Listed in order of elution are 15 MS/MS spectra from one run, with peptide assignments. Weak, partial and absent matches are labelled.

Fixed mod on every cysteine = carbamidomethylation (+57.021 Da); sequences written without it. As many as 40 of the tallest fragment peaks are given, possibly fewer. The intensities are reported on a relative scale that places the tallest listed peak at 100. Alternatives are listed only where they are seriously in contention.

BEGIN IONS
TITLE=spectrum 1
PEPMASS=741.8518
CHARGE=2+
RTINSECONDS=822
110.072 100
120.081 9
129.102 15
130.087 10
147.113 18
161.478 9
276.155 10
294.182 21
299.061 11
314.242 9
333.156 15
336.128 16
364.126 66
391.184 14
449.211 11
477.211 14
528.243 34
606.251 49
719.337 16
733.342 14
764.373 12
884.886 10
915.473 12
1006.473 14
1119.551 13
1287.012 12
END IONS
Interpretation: EN(-17.03)HLEIHVHDEK, 70%
Interpreted peaks:
| m/z | ion |
|---|---|
| 110.07 | Imm-H |
| 129.10 | y(1)-H2O |
| 130.09 | y(1)-NH3 |
| 147.11 | y(1) |
| 276.16 | y(2) |
| 336.13 | a(3) |
| 364.13 | b(3) |
| 391.18 | y(3) |
| 477.21 | b(4) |
| 528.24 | y(4) |
| 606.25 | b(5) |
| 719.34 | b(6) |
| 733.34 | p-NH3^2 |
| 764.37 | y(6) |

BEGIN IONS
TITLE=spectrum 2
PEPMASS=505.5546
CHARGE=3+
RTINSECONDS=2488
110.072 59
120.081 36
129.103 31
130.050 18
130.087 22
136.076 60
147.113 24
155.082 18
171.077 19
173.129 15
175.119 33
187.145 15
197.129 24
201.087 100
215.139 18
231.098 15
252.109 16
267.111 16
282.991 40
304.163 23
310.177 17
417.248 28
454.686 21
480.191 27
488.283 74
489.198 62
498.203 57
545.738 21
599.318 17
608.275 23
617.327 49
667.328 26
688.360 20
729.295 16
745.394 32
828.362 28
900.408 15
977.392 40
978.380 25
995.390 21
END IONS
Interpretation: EHNHENFSISTEA, 50%
Interpreted peaks:
| m/z | ion |
|---|---|
| 110.07 | Imm-H |
| 120.08 | Imm-F |
| 201.09 | y(2)-H2O |
| 267.11 | b(2) |
| 454.69 | b(7)^2 |
| 489.20 | b(8)-H2O^2 |
| 498.20 | b(8)^2 |
| 545.74 | b(9)-H2O^2 |
| 977.39 | b(8)-H2O |
| 978.38 | b(8)-NH3 |
| 995.39 | b(8) |

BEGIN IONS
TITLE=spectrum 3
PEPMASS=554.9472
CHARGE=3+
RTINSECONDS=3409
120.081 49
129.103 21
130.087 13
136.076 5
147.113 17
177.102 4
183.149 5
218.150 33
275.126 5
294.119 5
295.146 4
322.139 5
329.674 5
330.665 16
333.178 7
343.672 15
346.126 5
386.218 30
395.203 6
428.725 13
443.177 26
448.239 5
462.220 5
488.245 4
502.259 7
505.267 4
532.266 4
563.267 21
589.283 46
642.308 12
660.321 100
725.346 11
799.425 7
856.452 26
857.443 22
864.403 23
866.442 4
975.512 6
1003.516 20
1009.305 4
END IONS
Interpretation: SGLHHGPIGFPTEDAK, 99%
Precursor mass error: +2.2 ppm
Interpreted peaks:
| m/z | ion |
|---|---|
| 120.08 | Imm-F |
| 129.10 | y(1)-H2O |
| 130.09 | y(1)-NH3 |
| 147.11 | y(1) |
| 218.15 | y(2) |
| 275.13 | int(HH) |
| 295.15 | b(6)^2 |
| 330.67 | y(6)^2 |
| 333.18 | y(3) |
| 343.67 | b(7)^2 |
| 346.13 | int(TED) |
| 395.20 | b(4) |
| 428.73 | b(9)^2 |
| 443.18 | int(PTED) |
| 462.22 | y(4) |
| 502.26 | b(10)^2 |
| 532.27 | b(5) |
| 563.27 | y(5) |
| 589.28 | b(6) |
| 642.31 | y(6)-H2O |
| 660.32 | y(6) |
| 799.43 | b(8) |
| 856.45 | b(9) |
| 864.40 | y(8) |
| 975.51 | a(10) |
| 1003.52 | b(10) |

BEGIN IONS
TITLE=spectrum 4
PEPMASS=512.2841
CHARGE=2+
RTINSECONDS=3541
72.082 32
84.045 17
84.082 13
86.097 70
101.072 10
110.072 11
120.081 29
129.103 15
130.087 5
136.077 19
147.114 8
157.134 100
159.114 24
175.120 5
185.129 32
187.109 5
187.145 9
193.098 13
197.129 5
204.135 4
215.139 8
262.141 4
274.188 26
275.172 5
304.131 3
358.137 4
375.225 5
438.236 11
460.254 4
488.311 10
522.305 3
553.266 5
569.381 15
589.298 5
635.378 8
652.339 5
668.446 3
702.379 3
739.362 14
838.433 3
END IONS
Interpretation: AIVSVDYAGK at M+1, 90%
Interpreted peaks:
| m/z | ion |
|---|---|
| 72.08 | Imm-V |
| 84.08 | Imm-K-NH3 |
| 86.10 | Imm-L/I |
| 129.10 | y(1)-H2O |
| 130.09 | y(1)-NH3 |
| 136.08 | Imm-Y |
| 147.11 | y(1) |
| 157.13 | a(2) |
| 185.13 | b(2) |
| 187.11 | y(2)-NH3 |
| 204.14 | y(2) |
| 275.17 | y(3) |
| 438.24 | y(4) |
| 553.27 | y(5) |
| 652.34 | y(6) |
| 739.36 | y(7) |
| 838.43 | y(8) |

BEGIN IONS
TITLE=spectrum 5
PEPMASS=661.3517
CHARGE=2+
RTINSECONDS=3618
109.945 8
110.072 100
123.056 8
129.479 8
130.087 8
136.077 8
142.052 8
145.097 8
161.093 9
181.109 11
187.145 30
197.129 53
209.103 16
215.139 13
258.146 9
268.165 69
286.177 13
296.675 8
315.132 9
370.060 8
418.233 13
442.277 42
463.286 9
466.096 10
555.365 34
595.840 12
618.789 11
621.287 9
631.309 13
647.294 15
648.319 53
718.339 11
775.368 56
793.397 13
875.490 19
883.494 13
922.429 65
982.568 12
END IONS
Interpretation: ITALFGAGGDRDK at M+1, 99%
Interpreted peaks:
| m/z | ion |
|---|---|
| 130.09 | y(1)-NH3 |
| 187.15 | a(2) |
| 197.13 | b(2)-H2O |
| 215.14 | b(2) |
| 268.17 | b(3)-H2O |
| 286.18 | b(3) |
| 418.23 | y(3) |
| 647.29 | y(6) |
| 718.34 | y(7) |
| 775.37 | y(8) |
| 922.43 | y(9) |

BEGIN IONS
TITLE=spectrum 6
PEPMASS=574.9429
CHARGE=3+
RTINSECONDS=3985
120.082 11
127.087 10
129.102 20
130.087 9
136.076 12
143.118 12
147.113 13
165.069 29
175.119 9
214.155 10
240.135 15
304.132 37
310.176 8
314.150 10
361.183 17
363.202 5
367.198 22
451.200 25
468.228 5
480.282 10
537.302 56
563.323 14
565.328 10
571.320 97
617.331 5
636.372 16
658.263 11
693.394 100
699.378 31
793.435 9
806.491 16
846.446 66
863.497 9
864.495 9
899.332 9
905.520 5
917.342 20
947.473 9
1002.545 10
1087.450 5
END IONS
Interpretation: STQHGM(+15.99)SN(+0.98)GLGVGIGYK, 90%
Precursor mass error: +1.5 ppm
Interpreted peaks:
| m/z | ion |
|---|---|
| 129.10 | y(1)-H2O |
| 130.09 | y(1)-NH3 |
| 136.08 | Imm-Y |
| 147.11 | y(1) |
| 310.18 | y(2) |
| 367.20 | y(3) |
| 480.28 | y(4) |
| 537.30 | y(5) |
| 636.37 | y(6) |
| 658.26 | b(6) |
| 693.39 | y(7) |
| 863.50 | y(9) |
| 864.50 | y(9) M+1 |
| 899.33 | b(9)-H2O |
| 917.34 | b(9) |
| 1087.45 | b(11) |

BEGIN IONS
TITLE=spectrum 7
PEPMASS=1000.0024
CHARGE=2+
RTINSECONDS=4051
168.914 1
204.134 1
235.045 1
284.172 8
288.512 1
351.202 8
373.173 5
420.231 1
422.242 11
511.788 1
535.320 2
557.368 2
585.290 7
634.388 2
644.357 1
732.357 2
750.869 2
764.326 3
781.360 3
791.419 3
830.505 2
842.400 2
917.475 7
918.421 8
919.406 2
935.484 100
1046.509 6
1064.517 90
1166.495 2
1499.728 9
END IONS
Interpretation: ISEGCKCVKEGDVIAFGK at M+2, 90%
Interpreted peaks:
| m/z | ion |
|---|---|
| 204.13 | y(2) |
| 351.20 | y(3) |
| 422.24 | y(4) |
| 535.32 | y(5) |
| 634.39 | y(6) |
| 917.48 | y(9)-H2O |
| 935.48 | y(9) |

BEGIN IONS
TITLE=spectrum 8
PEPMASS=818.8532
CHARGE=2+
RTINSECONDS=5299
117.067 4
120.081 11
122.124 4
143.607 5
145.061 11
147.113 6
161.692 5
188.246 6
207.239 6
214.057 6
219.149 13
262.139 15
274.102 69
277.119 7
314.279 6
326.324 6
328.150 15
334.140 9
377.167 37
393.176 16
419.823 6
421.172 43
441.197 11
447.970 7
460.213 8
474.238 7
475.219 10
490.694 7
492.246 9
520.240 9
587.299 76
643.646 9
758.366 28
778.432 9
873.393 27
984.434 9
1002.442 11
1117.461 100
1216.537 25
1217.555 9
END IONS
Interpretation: SGEFVDEN(+0.98)GNPIDDK, 99%
Precursor mass error: +1.1 ppm
Interpreted peaks:
| m/z | ion |
|---|---|
| 117.07 | a(2) |
| 120.08 | Imm-F |
| 145.06 | b(2) |
| 147.11 | y(1) |
| 262.14 | y(2) |
| 274.10 | b(3) |
| 277.12 | int(EF) |
| 334.14 | int(GEF) |
| 377.17 | y(3) |
| 393.18 | a(4) |
| 421.17 | b(4) |
| 441.20 | int(PIDD) |
| 492.25 | a(5) |
| 520.24 | b(5) |
| 587.30 | y(5) |
| 758.37 | y(7) |
| 873.39 | y(8) |
| 984.43 | y(9)-H2O |
| 1002.44 | y(9) |
| 1117.46 | y(10) |
| 1216.54 | y(11) |

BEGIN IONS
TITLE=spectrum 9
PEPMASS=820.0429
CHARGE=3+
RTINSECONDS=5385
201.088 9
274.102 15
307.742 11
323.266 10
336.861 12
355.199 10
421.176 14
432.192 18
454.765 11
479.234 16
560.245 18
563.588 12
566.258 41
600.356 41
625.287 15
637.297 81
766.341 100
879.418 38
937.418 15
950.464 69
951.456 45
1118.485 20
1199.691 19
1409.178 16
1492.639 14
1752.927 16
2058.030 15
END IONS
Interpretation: MTQAQM(+15.99)TQLSNQEALEASTCAK at M+1, 85%
Interpreted peaks:
| m/z | ion |
|---|---|
| 201.09 | int(EA) |
| 432.19 | b(4) |
| 479.23 | y(4) |
| 560.25 | b(5) |
| 566.26 | y(5) |
| 637.30 | y(6) |
| 766.34 | y(7) |
| 879.42 | y(8) |
| 950.46 | y(9) |
| 1118.49 | b(10)-H2O |

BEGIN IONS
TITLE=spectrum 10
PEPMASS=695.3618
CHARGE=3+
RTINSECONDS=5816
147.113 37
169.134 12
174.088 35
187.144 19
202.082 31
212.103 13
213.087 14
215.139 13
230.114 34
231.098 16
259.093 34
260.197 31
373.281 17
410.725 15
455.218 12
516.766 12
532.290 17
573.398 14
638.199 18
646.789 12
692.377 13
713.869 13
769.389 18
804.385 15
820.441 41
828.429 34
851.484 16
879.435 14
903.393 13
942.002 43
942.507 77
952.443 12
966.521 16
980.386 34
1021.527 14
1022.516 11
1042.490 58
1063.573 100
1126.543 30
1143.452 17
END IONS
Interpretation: NSPNQRPVQPDYN(+0.98)TVIIK, 90%
Precursor mass error: -3.0 ppm
Interpreted peaks:
| m/z | ion |
|---|---|
| 147.11 | y(1) |
| 174.09 | a(2) |
| 187.14 | y(3)^2 |
| 202.08 | b(2) |
| 260.20 | y(2) |
| 373.28 | y(3) |
| 532.29 | y(9)^2 |
| 573.40 | y(5) |
| 851.48 | y(7) |
| 942.00 | y(16)^2 |
| 942.51 | y(16)^2 M+1 |
| 966.52 | y(8) |
| 1021.53 | b(9) |
| 1063.57 | y(9) |

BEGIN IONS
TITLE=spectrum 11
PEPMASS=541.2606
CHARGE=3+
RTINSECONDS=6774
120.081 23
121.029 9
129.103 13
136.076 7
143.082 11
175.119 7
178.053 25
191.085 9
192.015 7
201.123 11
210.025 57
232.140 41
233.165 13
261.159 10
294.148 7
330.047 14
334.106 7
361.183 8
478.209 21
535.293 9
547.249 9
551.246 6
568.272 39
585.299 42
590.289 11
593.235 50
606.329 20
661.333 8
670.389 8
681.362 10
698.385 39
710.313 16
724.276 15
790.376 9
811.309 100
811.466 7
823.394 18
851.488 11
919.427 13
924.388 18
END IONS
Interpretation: KVENNLISMDMN(+0.98)GR, 98%
Precursor mass error: -0.0 ppm
Interpreted peaks:
| m/z | ion |
|---|---|
| 175.12 | y(1) |
| 201.12 | int(IS) |
| 232.14 | y(2) |
| 334.11 | int(SMD) |
| 478.21 | y(4) |
| 568.27 | b(5)-NH3 |
| 585.30 | b(5) |
| 593.24 | y(5) |
| 670.39 | a(6) |
| 681.36 | b(6)-NH3 |
| 698.39 | b(6) |
| 724.28 | y(6) |
| 811.31 | y(7) |
| 811.47 | b(7) |
| 924.39 | y(8) |

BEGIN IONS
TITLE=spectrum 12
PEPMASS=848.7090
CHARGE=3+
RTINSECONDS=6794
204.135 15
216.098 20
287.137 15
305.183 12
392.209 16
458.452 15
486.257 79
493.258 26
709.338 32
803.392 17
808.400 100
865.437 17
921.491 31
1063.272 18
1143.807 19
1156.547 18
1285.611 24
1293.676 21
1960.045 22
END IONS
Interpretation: TNASNEDEDNLNASM(+15.99)IVTDTSTGK at M+1, 70%; alternatively TNASDENEDNLNASM(+15.99)IVTDTSTGK at M+1, 10%; alternatively TNASDEDEDNLNASM(+15.99)IVTDTSTGK, 5%
Different peptides fit this precursor.
Interpreted peaks for the leading candidate:
| m/z | ion |
|---|---|
| 204.14 | y(2) |
| 216.10 | b(2) |
| 287.14 | b(3) |
| 305.18 | y(3) |
| 493.26 | y(5) |
| 709.34 | y(7) |
| 808.40 | y(8) |
| 921.49 | y(9) |

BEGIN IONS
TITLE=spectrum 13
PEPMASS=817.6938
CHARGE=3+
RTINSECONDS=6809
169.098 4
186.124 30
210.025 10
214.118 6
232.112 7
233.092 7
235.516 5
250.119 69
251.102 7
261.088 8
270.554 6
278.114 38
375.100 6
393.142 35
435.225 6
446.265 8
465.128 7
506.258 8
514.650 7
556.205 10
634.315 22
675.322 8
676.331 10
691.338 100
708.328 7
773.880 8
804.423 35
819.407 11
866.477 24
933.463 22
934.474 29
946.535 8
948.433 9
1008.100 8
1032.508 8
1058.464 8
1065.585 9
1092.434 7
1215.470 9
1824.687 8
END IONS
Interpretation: NYDYICDKGECVEIGGAANSSK at M+1, 90%
Interpreted peaks:
| m/z | ion |
|---|---|
| 186.12 | int(KG) |
| 250.12 | a(2) |
| 261.09 | b(2)-NH3 |
| 278.11 | b(2) |
| 393.14 | b(3) |
| 435.23 | y(4) |
| 506.26 | y(5) |
| 556.21 | b(4) |
| 634.32 | y(7) |
| 691.34 | y(8) |
| 804.42 | y(9) |
| 933.46 | y(10) |
| 934.47 | y(10) M+1 |

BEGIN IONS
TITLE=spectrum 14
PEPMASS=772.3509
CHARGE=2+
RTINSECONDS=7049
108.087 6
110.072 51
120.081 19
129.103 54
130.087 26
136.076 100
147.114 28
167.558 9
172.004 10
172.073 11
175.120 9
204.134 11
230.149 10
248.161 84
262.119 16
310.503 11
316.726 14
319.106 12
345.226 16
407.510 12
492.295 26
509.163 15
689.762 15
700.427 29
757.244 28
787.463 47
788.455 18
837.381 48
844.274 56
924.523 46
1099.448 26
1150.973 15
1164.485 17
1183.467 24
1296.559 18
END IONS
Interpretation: DN(-17.03)DYEHSPLEITK, 70%
Interpreted peaks:
| m/z | ion |
|---|---|
| 110.07 | Imm-H |
| 129.10 | y(1)-H2O |
| 130.09 | y(1)-NH3 |
| 136.08 | Imm-Y |
| 147.11 | y(1) |
| 230.15 | y(2)-H2O |
| 248.16 | y(2) |
| 700.43 | y(6) |
| 757.24 | b(6) |
| 787.46 | y(7) |
| 844.27 | b(7) |
| 924.52 | y(8) |
| 1183.47 | b(10) |
| 1296.56 | b(11) |

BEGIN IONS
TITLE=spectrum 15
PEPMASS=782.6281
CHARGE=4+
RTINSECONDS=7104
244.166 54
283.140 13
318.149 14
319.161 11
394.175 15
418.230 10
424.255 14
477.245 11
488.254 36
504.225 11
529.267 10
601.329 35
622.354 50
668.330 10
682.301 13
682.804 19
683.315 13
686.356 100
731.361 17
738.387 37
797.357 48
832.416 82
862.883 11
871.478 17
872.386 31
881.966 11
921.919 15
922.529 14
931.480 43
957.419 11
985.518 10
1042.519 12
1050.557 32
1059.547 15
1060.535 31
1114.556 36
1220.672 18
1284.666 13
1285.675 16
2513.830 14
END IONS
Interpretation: TREITHTN(+0.98)SCYFTMVAVENGKPTPM(+15.99)PK at M+1, 60%; alternatively TREITHTNSCYFTMVAVENGKPTPM(+15.99)PK at M+2, 25%
A deamidated peptide is hard to tell from a heavier isotope of the unmodified one.
Interpreted peaks for the leading candidate:
| m/z | ion |
|---|---|
| 244.17 | y(2) |
| 424.26 | y(4)-CH4SO |
| 488.25 | y(4) |
| 601.33 | b(5) |
| 622.35 | y(6)-CH4SO |
| 682.80 | b(11)^2 |
| 686.36 | y(6) |
| 738.39 | b(6) |
| 871.48 | y(8) |
| 872.39 | b(14)^2 |
| 921.92 | b(15)^2 |
| 957.42 | b(16)^2 |
| 985.52 | y(9) |
| 1050.56 | y(10)-CH4SO |
| 1114.56 | y(10) |
| 1220.67 | y(12)-CH4SO |
| 1284.67 | y(12) |
| 1285.68 | y(12) M+1 |

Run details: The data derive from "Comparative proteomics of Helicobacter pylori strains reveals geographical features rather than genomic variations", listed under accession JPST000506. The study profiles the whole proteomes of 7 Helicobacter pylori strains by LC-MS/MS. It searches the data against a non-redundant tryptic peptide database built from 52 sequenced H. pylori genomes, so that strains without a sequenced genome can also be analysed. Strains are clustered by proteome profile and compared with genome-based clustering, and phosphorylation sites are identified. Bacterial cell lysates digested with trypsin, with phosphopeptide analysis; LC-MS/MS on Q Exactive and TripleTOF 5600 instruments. Sample details: organism: Helicobacter pylori. Protein cleavage by trypsin.